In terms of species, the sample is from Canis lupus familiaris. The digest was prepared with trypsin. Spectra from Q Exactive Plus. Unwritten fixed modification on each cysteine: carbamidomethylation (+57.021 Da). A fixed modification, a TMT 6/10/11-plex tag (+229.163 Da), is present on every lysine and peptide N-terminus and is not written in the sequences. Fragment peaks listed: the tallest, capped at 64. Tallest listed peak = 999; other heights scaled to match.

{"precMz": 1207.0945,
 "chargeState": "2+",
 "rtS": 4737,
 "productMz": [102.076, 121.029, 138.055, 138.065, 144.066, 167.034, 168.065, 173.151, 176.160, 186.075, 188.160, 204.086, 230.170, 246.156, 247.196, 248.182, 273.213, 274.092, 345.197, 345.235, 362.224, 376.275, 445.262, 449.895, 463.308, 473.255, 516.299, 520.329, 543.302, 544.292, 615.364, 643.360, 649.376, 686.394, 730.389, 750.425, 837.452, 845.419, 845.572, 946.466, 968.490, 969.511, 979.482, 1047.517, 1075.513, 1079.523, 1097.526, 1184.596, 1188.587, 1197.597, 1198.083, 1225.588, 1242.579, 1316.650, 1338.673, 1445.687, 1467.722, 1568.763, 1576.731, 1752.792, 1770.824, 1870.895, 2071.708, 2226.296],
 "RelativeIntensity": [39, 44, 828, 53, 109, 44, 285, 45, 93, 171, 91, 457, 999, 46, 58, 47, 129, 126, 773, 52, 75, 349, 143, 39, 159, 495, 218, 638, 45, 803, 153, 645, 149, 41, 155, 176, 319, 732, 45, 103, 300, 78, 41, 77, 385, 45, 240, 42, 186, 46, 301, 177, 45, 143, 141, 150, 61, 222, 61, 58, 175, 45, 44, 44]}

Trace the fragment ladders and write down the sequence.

In neutral form, the 2+ precursor at m/z 1207.0945 has a mass of 2412.174 Da.

The y-ion series, read from the C-terminus, with a start of 19.018 (water plus a proton):
y1 376.275: +357.257 = K(+229.16)
y2 463.308: +87.033 = S
y3 520.329: +57.021 = G
y4 649.376: +129.047 = E
y5 750.425: +101.049 = T
y6 837.452: +87.027 = S
y7 968.490: +131.038 = M
y8 1097.526: +129.036 = E
y9 1225.588: +128.062 = Q
y10 1338.673: +113.085 = L/I
y11 1467.722: +129.049 = E
y12 1568.763: +101.041 = T
y14 1770.824: +202.061 = tentatively A + M, or D + S, order unknown
From the end of the y ladder to the whole peptide (MH+): 642.36 = an unresolved gap

Reading from the N-terminal end, the b series starts at a proton (1.007):
b1 345.197: +344.190 = D with the terminal +229.16
b2 473.255: +128.058 = Q
b3 544.292: +71.037 = A
b4 643.360: +99.068 = V
b5 730.389: +87.029 = S
b6 845.419: +115.030 = D
b7 946.466: +101.047 = T
b8 1075.513: +129.047 = E
b9 1188.587: +113.074 = L/I
b10 1316.650: +128.063 = Q
b11 1445.687: +129.037 = E
b12 1576.731: +131.044 = M

The matching peptide is DQAVSDTELQEMSTEGSK; 2412.173 Da is its calculated mass. Telling L from I takes more than these masses.

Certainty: secure
Assignments:
- cleaved tag, 230.170
- b3, 544.292
- b1, 345.197
- b6, 845.419
- b4, 643.360
- y3, 520.329
- b2, 473.255
- b8, 1075.513
- y1, 376.275
- y6, 837.452
- precursor-H2O²⁺, 1198.083
- y7, 968.490
- y8, 1097.526
- y12, 1568.763
- a3, 516.299
- b9, 1188.587
- y9, 1225.588
- y5, 750.425
- y14, 1770.824
- y2, 463.308
- b5, 730.389
- a4, 615.364
- b11, 1445.687
- y4, 649.376
- a2, 445.262
- b10, 1316.650
- y10, 1338.673
- b7, 946.466
- a8, 1047.517
- b12, 1576.731
- y11, 1467.722
- y8-H2O, 1079.523